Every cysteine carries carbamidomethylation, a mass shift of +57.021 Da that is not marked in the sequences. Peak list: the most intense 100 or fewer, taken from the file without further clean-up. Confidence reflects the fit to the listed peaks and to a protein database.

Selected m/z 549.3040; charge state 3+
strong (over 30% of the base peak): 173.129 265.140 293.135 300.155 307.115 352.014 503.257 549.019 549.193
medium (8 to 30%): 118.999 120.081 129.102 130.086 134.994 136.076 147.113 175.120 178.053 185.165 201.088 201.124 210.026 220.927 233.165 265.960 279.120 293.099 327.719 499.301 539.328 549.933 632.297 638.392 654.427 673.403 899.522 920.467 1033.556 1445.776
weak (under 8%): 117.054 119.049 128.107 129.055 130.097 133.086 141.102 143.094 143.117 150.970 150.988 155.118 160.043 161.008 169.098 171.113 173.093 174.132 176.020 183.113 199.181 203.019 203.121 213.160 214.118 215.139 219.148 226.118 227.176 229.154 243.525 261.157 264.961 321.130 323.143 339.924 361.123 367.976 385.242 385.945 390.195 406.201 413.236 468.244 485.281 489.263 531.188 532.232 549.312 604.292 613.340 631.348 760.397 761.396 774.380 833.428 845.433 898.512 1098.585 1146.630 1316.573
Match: TVAEVILSTKDVNEK (firm)
Molecular formula: C71H124N18O26; Calculated mass: 1644.8934 Da; Bonds covered: 9 of 14; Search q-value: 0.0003; Protein: Ribosomal RNA-processing protein 12 (RRP12, Q12754); Species: Saccharomyces cerevisiae; Residues the ladder does not order: T1-V2, A3-V5, T9-K10, N13-E14
Assigned peaks: 173.13 = a2; 300.16 = internal VAE; 1033.56 = y9; 920.47 = y8; 201.12 = b2; 129.10 = y1-H2O; 1445.78 = y13; 147.11 = y1; 130.09 = y1-NH3; 1146.63 = y10; 174.13 = a2 iso1; 413.24 = internal AEVI; 833.43 = y7; 489.26 = y4; 604.29 = y5; 390.20 = y3; 183.11 = b2-H2O

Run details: The study's record names Chlamydomonas reinhardtii and Saccharomyces cerevisiae. Experimental condition: material: cell lysate; medium: full medium with 2% glucose; extract: GFP-Trap co-immunoprecipitation, on-bead tryptic digest. Digestion: trypsin. Acquisition instrument: Q Exactive HF. Fragment m/z values are singly charged equivalents where a charge could be assigned, and as recorded otherwise.